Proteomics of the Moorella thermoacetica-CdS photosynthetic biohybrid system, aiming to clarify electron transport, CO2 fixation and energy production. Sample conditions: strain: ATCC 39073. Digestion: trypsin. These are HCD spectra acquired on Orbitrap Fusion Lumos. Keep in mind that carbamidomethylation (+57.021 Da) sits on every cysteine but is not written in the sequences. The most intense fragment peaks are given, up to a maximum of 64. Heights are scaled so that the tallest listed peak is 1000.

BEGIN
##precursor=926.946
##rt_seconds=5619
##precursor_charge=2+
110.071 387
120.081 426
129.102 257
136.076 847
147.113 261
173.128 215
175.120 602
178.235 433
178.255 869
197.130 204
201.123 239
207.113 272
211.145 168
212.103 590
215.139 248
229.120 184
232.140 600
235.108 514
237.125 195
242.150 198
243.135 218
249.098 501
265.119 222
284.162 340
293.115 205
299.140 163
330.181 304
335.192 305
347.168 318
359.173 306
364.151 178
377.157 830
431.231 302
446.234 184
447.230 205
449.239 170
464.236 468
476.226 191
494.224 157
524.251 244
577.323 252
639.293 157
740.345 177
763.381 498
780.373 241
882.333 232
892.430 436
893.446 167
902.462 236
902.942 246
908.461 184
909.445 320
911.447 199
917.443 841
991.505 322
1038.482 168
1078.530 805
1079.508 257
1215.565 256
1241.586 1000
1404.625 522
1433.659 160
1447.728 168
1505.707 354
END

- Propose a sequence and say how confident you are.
  FSLTYYSVEGEIESTK
How sure: firm, 99%

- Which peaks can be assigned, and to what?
  120.081 [F immonium], 129.102 [y1-H2O], 136.076 [Y immonium], 147.113 [y1], 207.113 [a2], 235.108 [b2], 330.181 [b3-H2O], 335.192 [y3], 431.231 [b4-H2O], 449.239 [b4], 464.236 [y4], 577.323 [y5], 763.381 [y7], 892.430 [y8], 991.505 [y9], 1078.530 [y10], 1241.586 [y11], 1505.707 [y13]